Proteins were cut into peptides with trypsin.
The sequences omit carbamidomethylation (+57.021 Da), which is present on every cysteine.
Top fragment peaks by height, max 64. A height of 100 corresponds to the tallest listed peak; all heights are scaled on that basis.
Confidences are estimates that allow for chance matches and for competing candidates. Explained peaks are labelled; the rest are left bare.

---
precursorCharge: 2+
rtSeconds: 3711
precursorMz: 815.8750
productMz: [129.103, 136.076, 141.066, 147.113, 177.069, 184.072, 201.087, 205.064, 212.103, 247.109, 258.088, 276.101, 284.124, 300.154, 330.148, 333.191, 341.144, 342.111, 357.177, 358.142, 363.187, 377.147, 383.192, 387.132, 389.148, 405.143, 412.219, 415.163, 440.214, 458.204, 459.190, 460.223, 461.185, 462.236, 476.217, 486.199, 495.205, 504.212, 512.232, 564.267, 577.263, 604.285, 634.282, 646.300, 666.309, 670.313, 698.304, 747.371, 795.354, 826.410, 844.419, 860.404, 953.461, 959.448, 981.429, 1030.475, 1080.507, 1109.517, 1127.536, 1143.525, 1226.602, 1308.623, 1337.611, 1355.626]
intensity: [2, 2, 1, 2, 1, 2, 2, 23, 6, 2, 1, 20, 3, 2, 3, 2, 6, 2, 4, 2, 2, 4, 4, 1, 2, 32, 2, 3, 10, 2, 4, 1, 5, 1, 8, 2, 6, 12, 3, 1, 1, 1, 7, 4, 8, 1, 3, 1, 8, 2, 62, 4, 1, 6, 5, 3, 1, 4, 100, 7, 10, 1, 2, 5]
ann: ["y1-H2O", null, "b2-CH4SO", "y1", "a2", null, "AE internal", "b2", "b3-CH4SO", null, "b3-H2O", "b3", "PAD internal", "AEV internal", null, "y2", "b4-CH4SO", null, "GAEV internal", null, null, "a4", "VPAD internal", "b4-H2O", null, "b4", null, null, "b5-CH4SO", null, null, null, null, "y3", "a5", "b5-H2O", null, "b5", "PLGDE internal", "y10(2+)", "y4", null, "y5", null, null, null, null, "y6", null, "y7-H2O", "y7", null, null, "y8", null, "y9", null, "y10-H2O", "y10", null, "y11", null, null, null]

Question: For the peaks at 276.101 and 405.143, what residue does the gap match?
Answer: Here the gap is 129.042, a match for glutamate (E) with its residue mass of 129.043.

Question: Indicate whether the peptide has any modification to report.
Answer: Yes. The peptide carries the following: oxidation on M1.

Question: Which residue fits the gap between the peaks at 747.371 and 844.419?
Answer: The peaks are 97.048 apart, matching proline (P) with residue mass 97.053.

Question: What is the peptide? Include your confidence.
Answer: M(ox)GAEVPADPLGDEWK (prob. 99%)

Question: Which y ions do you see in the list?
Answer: y1, y2, y3, y4, y5, y6, y7, y8, y9, y10 and y11.